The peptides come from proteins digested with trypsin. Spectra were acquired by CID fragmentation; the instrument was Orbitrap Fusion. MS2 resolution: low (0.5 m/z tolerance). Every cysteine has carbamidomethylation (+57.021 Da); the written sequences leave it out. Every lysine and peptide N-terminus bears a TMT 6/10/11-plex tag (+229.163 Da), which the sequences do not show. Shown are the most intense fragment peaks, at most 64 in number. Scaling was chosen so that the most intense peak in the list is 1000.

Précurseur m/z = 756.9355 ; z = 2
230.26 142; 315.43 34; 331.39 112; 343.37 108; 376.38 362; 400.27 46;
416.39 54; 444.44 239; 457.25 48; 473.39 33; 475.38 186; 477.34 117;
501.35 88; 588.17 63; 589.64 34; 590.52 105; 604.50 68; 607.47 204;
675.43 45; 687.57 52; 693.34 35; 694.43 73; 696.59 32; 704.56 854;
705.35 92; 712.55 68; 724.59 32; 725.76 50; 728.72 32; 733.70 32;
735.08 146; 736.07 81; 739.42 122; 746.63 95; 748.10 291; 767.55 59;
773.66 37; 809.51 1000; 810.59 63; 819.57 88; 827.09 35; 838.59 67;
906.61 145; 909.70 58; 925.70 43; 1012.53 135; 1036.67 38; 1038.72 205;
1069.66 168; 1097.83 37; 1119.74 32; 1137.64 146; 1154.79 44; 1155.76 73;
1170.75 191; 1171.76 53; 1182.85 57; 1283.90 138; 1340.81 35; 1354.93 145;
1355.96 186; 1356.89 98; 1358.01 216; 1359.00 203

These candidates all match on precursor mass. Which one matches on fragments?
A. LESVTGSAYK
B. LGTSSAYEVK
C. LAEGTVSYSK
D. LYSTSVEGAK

Answer: B
Compare the matched b and y ions: 5 for A, 17 for B, 5 for C and 6 for D.

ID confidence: high
What each peak is: y1 +K (376.38) | y2 +V (475.38) | y3 +E (604.50) | y4 +Y (767.55) | y5 +A (838.59) | y6 +S (925.70) | y7 +S (1012.53) | y9 +GT (1170.75) | b1 +L (343.37) | b2 +G (400.27) | b3 +T (501.35) | b5 +SS (675.43) | b6 +A (746.63) | b7 +Y (909.70) | b8 +E (1038.72) | b9 +V (1137.64) | b9-H2O (1119.74) | a1 (315.43) | a3 (473.39) | precursor-H2O^2+ (748.10) | y9 M+1 (1171.76)